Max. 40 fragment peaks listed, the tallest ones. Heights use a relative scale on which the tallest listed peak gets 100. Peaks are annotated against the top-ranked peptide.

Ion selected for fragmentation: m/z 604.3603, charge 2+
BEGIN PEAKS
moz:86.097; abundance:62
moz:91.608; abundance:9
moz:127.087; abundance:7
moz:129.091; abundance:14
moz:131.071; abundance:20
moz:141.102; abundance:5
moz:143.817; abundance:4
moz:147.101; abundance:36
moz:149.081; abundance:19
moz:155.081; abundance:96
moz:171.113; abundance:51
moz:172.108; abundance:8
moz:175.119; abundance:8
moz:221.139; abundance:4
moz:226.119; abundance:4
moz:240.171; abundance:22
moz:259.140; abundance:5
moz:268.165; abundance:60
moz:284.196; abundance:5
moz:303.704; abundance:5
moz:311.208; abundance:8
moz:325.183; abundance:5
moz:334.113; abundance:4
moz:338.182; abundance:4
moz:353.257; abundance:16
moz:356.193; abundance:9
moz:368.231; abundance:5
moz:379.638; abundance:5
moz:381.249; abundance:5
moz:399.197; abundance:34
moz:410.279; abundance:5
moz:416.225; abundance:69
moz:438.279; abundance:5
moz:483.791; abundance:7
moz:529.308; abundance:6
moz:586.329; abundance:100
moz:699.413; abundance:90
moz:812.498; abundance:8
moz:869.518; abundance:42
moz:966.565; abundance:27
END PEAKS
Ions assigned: y1 +R at 175.119 | y4 +PGS at 416.225 | y5 +I at 529.308 | y6 +G at 586.329 | y7 +I at 699.413 | y8 +I at 812.498 | y9 +G at 869.518 | y10 +P at 966.565 | y10(2+) at 483.791 | b2 +IG at 171.113 | y4-17 at 399.197 | int(PG-28) at 127.087 | int(PG) at 155.081 | int(GAP) at 226.119 | int(PGI) at 268.165 | int(GII) at 284.196 | int(PGII) at 381.249 | imm L/I at 86.097
Sequence: IGAPGIIGIPGSR (prob. 50%); LGAPGILGLPGSR (prob. 50%)
Mass alone cannot separate the I and L versions.
Observed mass: 1206.706 Da

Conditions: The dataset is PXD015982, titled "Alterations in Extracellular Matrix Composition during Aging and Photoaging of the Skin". The sample: organism: Homo sapiens; material: skin, forearm (sun-exposed); extract: insoluble ECM fraction (CNBr digest). Cleaved with trypsin. Run on LTQ Orbitrap Velos, fragmented with HCD.